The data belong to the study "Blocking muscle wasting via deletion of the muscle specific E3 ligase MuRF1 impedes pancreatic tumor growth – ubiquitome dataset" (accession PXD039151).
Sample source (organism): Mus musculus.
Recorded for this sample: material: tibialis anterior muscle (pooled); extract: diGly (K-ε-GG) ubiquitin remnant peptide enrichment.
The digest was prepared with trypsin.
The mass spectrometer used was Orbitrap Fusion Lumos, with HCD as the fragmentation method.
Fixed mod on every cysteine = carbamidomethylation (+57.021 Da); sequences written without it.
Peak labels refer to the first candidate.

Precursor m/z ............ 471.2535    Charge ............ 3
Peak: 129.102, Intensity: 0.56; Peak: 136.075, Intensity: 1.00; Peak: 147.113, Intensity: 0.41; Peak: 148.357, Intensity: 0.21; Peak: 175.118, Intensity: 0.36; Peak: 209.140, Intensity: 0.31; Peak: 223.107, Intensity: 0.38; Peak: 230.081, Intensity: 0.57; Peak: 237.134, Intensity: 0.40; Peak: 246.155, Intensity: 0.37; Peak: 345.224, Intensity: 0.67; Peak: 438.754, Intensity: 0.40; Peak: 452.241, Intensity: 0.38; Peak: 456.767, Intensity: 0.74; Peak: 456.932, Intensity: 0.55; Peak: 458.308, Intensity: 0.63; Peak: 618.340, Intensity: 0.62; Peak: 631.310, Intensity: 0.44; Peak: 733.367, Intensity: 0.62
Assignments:
y_1 175.118
y_2 246.155
y_3 345.224
y_4 458.308
y_5 618.340
y_6 733.367
b_2 237.134
a_2 209.140
Candidate peptides:
1. HVTK[GG]VDCLVAR - 0.99
Molecular formula: C59H102N20O18S
Mass error: -1.1 ppm
Cleavages seen: 7 of 10
Protein's organism: Mus musculus
Measured neutral mass: 1410.739 Da
Order taken from the database: H1-V2, T3-V5